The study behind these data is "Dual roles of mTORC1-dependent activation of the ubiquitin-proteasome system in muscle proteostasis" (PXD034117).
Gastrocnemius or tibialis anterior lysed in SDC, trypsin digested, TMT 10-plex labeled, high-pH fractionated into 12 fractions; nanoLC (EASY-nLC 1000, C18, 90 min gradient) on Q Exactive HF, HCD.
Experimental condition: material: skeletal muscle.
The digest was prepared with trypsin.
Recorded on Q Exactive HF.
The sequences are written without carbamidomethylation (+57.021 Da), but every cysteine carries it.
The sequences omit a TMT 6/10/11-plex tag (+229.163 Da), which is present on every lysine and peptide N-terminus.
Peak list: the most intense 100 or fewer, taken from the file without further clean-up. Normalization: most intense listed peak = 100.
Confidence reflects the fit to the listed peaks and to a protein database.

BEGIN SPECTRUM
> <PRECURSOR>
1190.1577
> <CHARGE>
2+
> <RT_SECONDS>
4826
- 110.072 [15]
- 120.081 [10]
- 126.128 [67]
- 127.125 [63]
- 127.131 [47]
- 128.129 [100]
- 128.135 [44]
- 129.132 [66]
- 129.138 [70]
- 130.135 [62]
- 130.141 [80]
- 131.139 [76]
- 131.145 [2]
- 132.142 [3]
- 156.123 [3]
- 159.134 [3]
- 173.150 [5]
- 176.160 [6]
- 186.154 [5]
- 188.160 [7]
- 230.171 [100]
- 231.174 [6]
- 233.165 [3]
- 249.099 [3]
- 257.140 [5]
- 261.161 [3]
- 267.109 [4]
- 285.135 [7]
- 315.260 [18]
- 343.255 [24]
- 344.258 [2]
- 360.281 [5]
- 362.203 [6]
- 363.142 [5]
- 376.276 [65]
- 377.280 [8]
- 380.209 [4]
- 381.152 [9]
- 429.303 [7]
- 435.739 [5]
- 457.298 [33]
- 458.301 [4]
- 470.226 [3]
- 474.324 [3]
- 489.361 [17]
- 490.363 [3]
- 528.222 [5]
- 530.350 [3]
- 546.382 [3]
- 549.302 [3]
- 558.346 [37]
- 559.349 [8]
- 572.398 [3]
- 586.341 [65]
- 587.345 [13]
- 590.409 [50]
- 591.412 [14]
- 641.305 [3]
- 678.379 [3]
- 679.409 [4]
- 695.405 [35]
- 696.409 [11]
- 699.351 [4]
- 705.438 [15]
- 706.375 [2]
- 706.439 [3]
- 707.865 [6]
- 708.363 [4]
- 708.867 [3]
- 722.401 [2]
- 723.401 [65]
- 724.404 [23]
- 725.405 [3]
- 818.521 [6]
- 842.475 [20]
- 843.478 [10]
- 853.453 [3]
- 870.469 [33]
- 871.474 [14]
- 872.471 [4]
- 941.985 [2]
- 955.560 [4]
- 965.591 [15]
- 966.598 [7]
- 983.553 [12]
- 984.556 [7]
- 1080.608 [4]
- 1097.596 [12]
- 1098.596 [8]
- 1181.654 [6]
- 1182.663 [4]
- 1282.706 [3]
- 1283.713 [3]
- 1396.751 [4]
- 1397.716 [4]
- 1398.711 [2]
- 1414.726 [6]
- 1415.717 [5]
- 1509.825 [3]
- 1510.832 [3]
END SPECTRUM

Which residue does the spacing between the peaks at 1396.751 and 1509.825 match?
That is a gap of 113.074, so it matches leucine or isoleucine (L/I) (residue mass 113.084).

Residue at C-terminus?
The residue is lysine (K).

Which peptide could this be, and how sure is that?
LNEHFLNTTDFLDTIK
How sure: almost certain, 99%

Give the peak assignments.
110.072 imm(H)
120.081 imm(F)
126.128 tag reporter
127.125 tag reporter
127.131 tag reporter
128.129 tag reporter
128.135 tag reporter
129.132 tag reporter
129.138 tag reporter
130.135 tag reporter
130.141 tag reporter
131.139 tag reporter
131.145 tag reporter
132.142 tag reporter isotope
230.171 cleaved tag
231.174 cleaved tag isotope
233.165 FL-CO internal
249.099 EH-H2O internal
257.140 HF-CO internal
261.161 FL internal
267.109 EH internal
285.135 HF internal
315.260 a1
343.255 b1
344.258 b1 isotope
363.142 NEH-H2O internal
376.276 y1
377.280 y1 isotope
381.152 NEH internal
429.303 a2
457.298 b2
458.301 b2 isotope
489.361 y2
490.363 y2 isotope
528.222 NEHF internal
558.346 a3
559.349 a3 isotope
572.398 y3-H2O
586.341 b3
587.345 b3 isotope
590.409 y3
591.412 y3 isotope
695.405 a4
696.409 a4 isotope
699.351 b10-NH3^2+
705.438 y4
706.375 b4-NH3
706.439 y4 isotope
707.865 b10^2+
708.363 b10^2+ isotope
708.867 b10^2+ 2nd isotope
723.401 b4
724.404 b4 isotope
725.405 b4 2nd isotope
818.521 y5
842.475 a5
843.478 a5 isotope
853.453 b5-NH3
870.469 b5
871.474 b5 isotope
872.471 b5 2nd isotope
955.560 a6
965.591 y6
966.598 y6 isotope
983.553 b6
984.556 b6 isotope
1080.608 y7
1097.596 b7
1098.596 b7 isotope
1181.654 y8
1182.663 y8 isotope
1282.706 y9
1283.713 y9 isotope
1396.751 y10
1414.726 b10
1415.717 b10 isotope
1509.825 y11
1510.832 y11 isotope

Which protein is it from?
Isocitrate dehydrogenase [NADP], mitochondrial (Idh2, P54071), residues 427 to 442.

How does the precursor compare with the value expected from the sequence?
The computed m/z is 1190.1517; the error is therefore +5.1 ppm.